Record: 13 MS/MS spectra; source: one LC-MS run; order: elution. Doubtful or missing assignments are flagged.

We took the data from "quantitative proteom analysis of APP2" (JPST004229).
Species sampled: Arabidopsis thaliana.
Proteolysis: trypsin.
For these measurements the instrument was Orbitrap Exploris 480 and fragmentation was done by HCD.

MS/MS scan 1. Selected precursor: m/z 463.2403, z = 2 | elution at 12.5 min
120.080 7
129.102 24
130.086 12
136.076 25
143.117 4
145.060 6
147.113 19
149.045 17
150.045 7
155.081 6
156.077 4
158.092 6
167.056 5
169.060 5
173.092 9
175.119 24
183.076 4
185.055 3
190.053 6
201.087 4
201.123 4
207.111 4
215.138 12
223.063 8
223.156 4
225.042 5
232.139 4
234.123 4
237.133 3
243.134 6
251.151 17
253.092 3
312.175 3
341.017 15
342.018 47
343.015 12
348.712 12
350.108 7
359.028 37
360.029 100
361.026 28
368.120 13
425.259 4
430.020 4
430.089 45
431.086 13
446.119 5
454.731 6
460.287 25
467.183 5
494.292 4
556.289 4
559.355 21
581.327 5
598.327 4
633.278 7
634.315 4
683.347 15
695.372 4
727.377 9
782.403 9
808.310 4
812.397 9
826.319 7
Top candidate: LEEEIHR
ID confidence: 90%
PTMs: none
Matched intensity: 11%
Residues the ladder does not order: none
Matched peaks: 158.092 -> y1-NH3; 175.119 -> y1; 215.138 -> a2; 243.134 -> b2; 312.175 -> y2; 425.259 -> y3; 454.731 -> precursor-NH3^2+; 683.347 -> y5; 812.397 -> y6

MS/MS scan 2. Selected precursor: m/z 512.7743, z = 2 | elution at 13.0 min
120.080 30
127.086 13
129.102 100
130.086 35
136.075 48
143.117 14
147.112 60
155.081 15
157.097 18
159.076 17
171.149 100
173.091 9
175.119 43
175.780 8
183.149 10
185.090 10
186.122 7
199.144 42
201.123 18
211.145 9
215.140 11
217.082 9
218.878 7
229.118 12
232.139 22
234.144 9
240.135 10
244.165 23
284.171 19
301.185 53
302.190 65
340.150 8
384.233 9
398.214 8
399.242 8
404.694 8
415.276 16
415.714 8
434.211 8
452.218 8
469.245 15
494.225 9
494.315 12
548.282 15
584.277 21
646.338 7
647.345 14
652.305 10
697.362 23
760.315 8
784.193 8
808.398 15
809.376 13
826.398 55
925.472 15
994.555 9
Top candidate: VVELDANHK
ID confidence: 99%
PTMs: none
Matched intensity: 44%
Residues the ladder does not order: none
Matched peaks: 129.102 -> y1-H2O; 130.086 -> y1-NH3; 147.112 -> y1; 171.149 -> a2; 199.144 -> b2; 284.171 -> y2; 398.214 -> y3; 469.245 -> y4; 584.277 -> y5; 697.362 -> y6; 808.398 -> y7-H2O; 809.376 -> y7-NH3; 826.398 -> y7; 925.472 -> y8

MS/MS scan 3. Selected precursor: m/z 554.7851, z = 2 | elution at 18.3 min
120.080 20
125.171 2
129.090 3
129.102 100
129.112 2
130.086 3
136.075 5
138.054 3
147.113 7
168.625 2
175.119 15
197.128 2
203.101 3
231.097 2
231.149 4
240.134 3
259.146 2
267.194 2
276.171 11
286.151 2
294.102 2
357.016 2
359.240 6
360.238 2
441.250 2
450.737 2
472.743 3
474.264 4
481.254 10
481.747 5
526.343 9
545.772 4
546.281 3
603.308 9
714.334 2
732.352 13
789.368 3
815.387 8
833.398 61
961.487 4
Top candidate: FKTEEDAIR
ID confidence: 99%
PTMs: none
Matched intensity: 50%
Residues the ladder does not order: A7-I8
Matched peaks: 120.080 -> imm. F; 129.112 -> imm. R; 175.119 -> y1; 203.101 -> int(TE-CO); 231.097 -> int(TE); 259.146 -> b2-NH3; 276.171 -> b2; 359.240 -> y3; 472.743 -> y8-NH3^2+; 474.264 -> y4; 481.254 -> y8^2+; 603.308 -> y5; 714.334 -> y6-H2O; 732.352 -> y6; 815.387 -> y7-H2O; 833.398 -> y7; 961.487 -> y8

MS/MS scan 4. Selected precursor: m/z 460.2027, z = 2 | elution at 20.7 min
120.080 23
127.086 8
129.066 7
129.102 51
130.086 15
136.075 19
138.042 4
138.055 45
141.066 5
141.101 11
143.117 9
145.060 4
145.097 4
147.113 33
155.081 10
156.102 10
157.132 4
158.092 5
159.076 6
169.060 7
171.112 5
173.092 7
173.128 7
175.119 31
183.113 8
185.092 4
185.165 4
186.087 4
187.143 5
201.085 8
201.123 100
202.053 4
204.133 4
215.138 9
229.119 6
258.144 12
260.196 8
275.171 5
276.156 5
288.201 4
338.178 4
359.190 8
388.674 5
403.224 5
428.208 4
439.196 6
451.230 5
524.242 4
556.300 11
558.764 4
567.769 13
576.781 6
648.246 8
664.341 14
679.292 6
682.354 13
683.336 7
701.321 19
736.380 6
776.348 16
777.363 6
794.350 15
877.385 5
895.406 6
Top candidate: AM[Oxidation]SYFER
ID confidence: 90%
PTMs: oxidation on M2
Matched intensity: 16%
Residues the ladder does not order: A1-M2, S3-Y4, F5-E6
Matched peaks: 120.080 -> imm. F; 136.075 -> imm. Y; 155.081 -> b2-CH4SO; 158.092 -> y1-NH3; 175.119 -> y1; 451.230 -> y3; 701.321 -> y5

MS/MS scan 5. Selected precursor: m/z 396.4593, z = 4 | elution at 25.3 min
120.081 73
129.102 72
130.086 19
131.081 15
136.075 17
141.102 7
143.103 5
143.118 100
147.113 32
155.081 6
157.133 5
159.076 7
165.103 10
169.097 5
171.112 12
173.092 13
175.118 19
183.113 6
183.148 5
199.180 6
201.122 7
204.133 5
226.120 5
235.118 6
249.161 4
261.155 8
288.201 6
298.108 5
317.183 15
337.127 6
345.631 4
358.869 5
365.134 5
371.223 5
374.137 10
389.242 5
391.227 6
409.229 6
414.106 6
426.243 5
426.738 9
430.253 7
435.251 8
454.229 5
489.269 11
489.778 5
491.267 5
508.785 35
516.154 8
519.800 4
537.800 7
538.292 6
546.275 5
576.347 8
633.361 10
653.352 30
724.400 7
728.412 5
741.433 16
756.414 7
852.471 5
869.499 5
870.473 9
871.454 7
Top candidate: M[Oxidation]AEVAVNAKPFPHR
ID confidence: 90%
PTMs: oxidation on M1
Matched intensity: 21%
Residues the ladder does not order: M1-N7, P10-F11, P12-H13
Matched peaks: 120.081 -> imm. F; 155.081 -> b2-CH4SO; 175.118 -> y1; 261.155 -> y6^3+; 391.227 -> y6^2+; 409.229 -> y3; 426.738 -> y7^2+; 454.229 -> b5-CH4SO; 653.352 -> y5; 852.471 -> y7

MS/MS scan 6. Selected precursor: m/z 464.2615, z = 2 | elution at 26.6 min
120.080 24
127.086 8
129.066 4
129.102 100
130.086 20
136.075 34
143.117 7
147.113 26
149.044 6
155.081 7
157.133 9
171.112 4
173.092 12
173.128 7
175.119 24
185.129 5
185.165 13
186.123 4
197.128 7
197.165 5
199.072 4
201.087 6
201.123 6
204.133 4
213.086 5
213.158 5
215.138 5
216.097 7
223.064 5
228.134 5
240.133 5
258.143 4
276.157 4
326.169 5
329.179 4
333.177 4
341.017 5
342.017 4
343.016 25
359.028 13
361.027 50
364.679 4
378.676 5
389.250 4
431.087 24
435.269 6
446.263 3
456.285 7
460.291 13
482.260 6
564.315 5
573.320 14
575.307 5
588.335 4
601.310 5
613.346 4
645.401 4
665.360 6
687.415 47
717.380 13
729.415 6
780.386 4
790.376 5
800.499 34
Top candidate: [Gln->pyro-Glu]-QLKELGEK
ID confidence: 90%
PTMs: cyclisation to pyroglutamate on the N-terminus
Matched intensity: 25%
Residues the ladder does not order: Q1-K3
Matched peaks: 129.102 -> y1-H2O; 130.086 -> y1-NH3; 147.113 -> y1; 197.128 -> a2; 258.143 -> y2-H2O; 276.157 -> y2; 333.177 -> y3; 446.263 -> y4; 482.260 -> b4; 575.307 -> y5

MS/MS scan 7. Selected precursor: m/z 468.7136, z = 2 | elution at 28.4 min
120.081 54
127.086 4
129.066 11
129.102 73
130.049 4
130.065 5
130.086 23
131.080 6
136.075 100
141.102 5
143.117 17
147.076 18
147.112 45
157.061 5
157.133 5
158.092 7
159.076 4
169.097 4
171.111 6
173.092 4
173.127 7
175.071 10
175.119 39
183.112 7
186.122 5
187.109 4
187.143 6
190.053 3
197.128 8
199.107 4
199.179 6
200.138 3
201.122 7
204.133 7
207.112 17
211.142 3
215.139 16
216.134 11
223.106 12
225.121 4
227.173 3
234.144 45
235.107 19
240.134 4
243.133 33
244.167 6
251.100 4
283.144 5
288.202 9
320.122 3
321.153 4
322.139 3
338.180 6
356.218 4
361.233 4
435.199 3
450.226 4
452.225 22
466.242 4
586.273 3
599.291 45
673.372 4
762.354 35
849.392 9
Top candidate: SSYFNYR
ID confidence: 99%
PTMs: none
Matched intensity: 43%
Residues the ladder does not order: none
Matched peaks: 120.081 -> imm. F; 136.075 -> imm. Y; 147.076 -> a2; 157.061 -> b2-H2O; 158.092 -> y1-NH3; 175.071 -> b2; 175.119 -> y1; 223.106 -> int(SY-CO); 251.100 -> int(SY); 320.122 -> b3-H2O; 321.153 -> y2-NH3; 338.180 -> y2; 435.199 -> y3-NH3; 452.225 -> y3; 599.291 -> y4; 762.354 -> y5; 849.392 -> y6

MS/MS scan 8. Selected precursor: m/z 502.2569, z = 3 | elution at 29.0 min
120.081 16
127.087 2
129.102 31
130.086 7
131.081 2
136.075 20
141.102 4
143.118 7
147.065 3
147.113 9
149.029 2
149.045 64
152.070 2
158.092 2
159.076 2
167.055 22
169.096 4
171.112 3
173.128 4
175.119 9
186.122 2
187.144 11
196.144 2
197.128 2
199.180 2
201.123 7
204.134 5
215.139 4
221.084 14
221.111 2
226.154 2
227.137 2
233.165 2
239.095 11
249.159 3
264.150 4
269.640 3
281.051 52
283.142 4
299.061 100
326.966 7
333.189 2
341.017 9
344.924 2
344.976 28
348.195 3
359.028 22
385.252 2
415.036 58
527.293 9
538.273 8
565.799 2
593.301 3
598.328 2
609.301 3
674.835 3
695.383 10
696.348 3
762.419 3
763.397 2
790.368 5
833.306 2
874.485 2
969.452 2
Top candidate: KFFLGTDSAPHER
ID confidence: 90%
PTMs: none
Matched intensity: 7%
Protein's organism: Arabidopsis thaliana
Residues the ladder does not order: K1-L4, G5-D7, H11-E12
Matched peaks: 120.081 -> imm. F; 158.092 -> y1-NH3; 175.119 -> y1; 221.111 -> y3^2+; 269.640 -> y4^2+; 538.273 -> y4; 609.301 -> y5; 696.348 -> y6; 969.452 -> y9

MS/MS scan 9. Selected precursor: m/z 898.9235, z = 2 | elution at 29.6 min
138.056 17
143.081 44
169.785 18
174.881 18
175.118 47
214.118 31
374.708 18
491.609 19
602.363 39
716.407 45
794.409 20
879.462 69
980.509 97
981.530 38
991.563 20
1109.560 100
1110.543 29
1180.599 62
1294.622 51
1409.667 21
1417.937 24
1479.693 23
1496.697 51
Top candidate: AAASSDNAETYNSNIIR
ID confidence: 99%
PTMs: none
Matched intensity: 75%
Residues the ladder does not order: S13-I16
Matched peaks: 143.081 -> b2; 175.118 -> y1; 214.118 -> b3; 602.363 -> y5; 716.407 -> y6; 879.462 -> y7; 980.509 -> y8; 1109.560 -> y9; 1180.599 -> y10; 1294.622 -> y11; 1409.667 -> y12; 1479.693 -> y13-NH3; 1496.697 -> y13

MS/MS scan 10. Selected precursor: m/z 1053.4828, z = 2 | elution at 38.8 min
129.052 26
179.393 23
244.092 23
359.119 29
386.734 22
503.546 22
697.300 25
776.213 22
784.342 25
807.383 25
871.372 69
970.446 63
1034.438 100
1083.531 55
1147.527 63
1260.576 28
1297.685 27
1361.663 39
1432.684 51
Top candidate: VDQDDTATLLYSSGTTGM[Oxidation]SK
ID confidence: 90%
PTMs: oxidation on M18
Matched intensity: 54%
Residues the ladder does not order: V1-T6, T8-L9, S13-K20
Matched peaks: 244.092 -> int(DQ); 359.119 -> int(DQD); 784.342 -> y8; 871.372 -> y9; 1034.438 -> y10; 1147.527 -> y11; 1361.663 -> y13; 1432.684 -> y14

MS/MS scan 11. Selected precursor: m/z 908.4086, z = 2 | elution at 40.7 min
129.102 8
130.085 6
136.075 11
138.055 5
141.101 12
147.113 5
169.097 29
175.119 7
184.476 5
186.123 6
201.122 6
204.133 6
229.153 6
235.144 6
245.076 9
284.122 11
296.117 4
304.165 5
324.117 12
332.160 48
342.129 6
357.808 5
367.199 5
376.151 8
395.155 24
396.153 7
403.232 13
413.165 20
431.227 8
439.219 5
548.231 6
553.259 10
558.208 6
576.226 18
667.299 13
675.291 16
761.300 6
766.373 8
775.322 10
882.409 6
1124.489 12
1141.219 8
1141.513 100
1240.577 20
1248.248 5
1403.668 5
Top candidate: EDPAYVPYDVNGEYGK
ID confidence: 99%
PTMs: none
Matched intensity: 79%
Residues the ladder does not order: E1-D2, P7-D9, G12-E13
Matched peaks: 129.102 -> y1-H2O; 130.085 -> y1-NH3; 136.075 -> imm. Y; 141.101 -> int(PA-CO); 147.113 -> y1; 169.097 -> int(PA); 186.123 -> y2-H2O; 204.133 -> y2; 245.076 -> b2; 284.122 -> int(DPA); 324.117 -> b3-H2O; 332.160 -> int(PAY); 342.129 -> b3; 367.199 -> y3; 376.151 -> int(PYD); 395.155 -> b4-H2O; 413.165 -> b4; 431.227 -> int(PAYV); 548.231 -> a5; 553.259 -> y5; 576.226 -> b5; 667.299 -> y6; 675.291 -> b6; 766.373 -> y7; 1124.489 -> y10-NH3; 1141.513 -> y10; 1240.577 -> y11; 1403.668 -> y12

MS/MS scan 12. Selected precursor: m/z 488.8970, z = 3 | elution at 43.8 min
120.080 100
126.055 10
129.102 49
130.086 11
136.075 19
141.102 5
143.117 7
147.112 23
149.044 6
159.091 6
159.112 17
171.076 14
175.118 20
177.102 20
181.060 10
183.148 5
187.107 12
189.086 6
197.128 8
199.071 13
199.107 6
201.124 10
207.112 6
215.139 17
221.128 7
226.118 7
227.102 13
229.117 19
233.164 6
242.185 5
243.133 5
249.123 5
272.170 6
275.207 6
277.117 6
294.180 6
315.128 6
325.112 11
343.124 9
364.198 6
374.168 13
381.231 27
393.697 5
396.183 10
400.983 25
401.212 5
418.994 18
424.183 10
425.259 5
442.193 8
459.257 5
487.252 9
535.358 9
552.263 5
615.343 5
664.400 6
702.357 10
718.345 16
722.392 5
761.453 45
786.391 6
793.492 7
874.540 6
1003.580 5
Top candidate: ESFESVVM[Oxidation]DHLR
ID confidence: 90%
PTMs: oxidation on M8
Matched intensity: 20%
Residues the ladder does not order: E1-V6, V7-D9, H10-L11
Matched peaks: 120.080 -> imm. F; 175.118 -> y1; 189.086 -> a2; 199.071 -> b2-H2O; 393.697 -> y6^2+; 425.259 -> y3; 722.392 -> y6-CH4SO; 786.391 -> y6

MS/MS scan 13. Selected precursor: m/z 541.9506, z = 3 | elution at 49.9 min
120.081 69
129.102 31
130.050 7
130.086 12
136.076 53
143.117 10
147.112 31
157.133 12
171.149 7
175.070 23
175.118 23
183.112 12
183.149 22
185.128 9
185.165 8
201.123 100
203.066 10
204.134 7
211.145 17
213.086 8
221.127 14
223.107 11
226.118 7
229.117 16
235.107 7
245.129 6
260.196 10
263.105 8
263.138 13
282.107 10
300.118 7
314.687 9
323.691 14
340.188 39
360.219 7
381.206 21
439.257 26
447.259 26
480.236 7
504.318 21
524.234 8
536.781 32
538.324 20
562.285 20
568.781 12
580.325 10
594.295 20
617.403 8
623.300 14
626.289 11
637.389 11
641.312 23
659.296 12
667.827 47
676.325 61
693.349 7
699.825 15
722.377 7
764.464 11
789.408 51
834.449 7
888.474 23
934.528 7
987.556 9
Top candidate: YSVDPQKLEEFLR
ID confidence: 60%
Runners-up: anything else (40%)
Matched peaks: 120.081 -> imm. F; 136.076 -> imm. Y; 175.118 -> y1; 223.107 -> a2; 580.325 -> y9^2+; 676.325 -> y5-NH3; 693.349 -> y5; 722.377 -> y12-NH3^2+; 789.408 -> y6-NH3; 934.528 -> y7